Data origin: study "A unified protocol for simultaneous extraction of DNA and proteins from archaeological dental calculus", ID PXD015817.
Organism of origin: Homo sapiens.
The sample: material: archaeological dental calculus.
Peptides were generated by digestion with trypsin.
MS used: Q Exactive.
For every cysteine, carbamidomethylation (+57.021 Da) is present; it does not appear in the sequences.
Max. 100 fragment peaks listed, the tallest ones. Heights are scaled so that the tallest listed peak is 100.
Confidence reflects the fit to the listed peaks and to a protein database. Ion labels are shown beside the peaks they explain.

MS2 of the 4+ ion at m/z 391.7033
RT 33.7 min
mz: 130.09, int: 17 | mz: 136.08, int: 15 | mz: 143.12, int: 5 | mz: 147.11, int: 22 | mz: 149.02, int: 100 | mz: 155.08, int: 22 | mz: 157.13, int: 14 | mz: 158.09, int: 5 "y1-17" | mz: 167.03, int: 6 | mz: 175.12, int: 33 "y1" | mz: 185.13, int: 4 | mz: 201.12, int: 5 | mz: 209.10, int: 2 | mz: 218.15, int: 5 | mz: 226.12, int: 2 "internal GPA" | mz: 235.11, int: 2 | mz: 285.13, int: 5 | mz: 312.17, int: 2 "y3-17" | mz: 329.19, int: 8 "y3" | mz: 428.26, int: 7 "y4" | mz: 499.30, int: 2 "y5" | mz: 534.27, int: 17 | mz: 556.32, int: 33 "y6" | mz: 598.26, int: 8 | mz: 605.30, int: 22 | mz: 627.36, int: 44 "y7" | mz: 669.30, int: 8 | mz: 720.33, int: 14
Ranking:
1) GETGPSGPVGPAGAVGPR via the M+1 peak 90%
Chemical formula: C66H107N21O23
Theoretical neutral mass: 1561.7849 Da
Explained intensity: 32%
Bond coverage: 6 of 17
Source protein: Collagen alpha-2(I) chain (COL1A2, P08123)
Protein positions: 979-996
Taxon: Homo sapiens